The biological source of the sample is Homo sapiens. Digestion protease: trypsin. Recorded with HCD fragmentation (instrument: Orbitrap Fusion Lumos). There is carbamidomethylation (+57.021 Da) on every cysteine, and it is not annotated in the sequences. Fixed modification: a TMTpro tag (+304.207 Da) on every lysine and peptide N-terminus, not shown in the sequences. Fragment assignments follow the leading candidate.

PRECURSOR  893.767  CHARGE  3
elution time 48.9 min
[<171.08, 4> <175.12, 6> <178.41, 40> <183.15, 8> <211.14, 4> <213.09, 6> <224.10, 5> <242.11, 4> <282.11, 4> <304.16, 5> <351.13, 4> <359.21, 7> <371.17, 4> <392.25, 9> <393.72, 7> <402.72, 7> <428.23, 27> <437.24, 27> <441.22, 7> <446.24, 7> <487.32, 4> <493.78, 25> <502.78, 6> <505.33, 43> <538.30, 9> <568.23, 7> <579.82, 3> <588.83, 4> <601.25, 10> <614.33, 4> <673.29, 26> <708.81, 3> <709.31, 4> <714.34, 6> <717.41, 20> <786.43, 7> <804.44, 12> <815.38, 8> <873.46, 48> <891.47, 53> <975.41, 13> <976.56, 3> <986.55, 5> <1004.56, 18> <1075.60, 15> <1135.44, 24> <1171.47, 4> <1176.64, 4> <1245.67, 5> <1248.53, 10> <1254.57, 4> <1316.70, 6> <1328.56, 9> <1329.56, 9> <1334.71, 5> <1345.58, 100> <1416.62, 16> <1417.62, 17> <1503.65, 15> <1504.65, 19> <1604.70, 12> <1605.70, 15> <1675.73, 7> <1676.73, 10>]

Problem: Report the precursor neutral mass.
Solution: It comes to 2678.279 Da, via (m/z − 1.00728) × 3.

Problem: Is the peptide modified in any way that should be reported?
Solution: No reportable modification.

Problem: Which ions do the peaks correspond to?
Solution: 175.12 [y1]; 304.16 [y2]; 441.22 [y3]; 601.25 [y4]; 714.34 [y5]; 815.38 [y6]; 975.41 [y7]; 1135.44 [y8]; 568.23 [y8 2+]; 1248.53 [y9]; 1345.58 [y10]; 673.29 [y10 2+]; 1416.62 [y11]; 708.81 [y11 2+]; 1503.65 [y12]; 1604.70 [y13]; 1675.73 [y14]; 392.25 [b1]; 505.33 [b2]; 717.41 [b4]; 804.44 [b5]; 891.47 [b6]; 1004.56 [b7]; 1075.60 [b8]; 1176.64 [b9]; 1334.71 [b11]; 1328.56 [y10-NH3]; 487.32 [b2-H2O]; 786.43 [b5-H2O]; 873.46 [b6-H2O]; 986.55 [b7-H2O]; 1245.67 [b10-H2O]; 1316.70 [b11-H2O]; 976.56 [a7]; 183.15 [internal LP-CO]; 211.14 [internal LP]; 213.09 [internal PD]; 371.17 [internal PLC]; 709.31 [y11 2+ isotope]; 1329.56 [y10-NH3 isotope]; 1417.62 [y11 isotope]; 1504.65 [y12 isotope]; 1605.70 [y13 isotope]; 1676.73 [y14 isotope]

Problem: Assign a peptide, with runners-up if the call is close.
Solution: SLPDSSLATSAPLCCTLCHER
Confidence: very high, 99%

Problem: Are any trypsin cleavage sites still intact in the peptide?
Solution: None.

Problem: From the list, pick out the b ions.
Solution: b1, b2, b4, b5, b6, b7, b8, b9 and b11.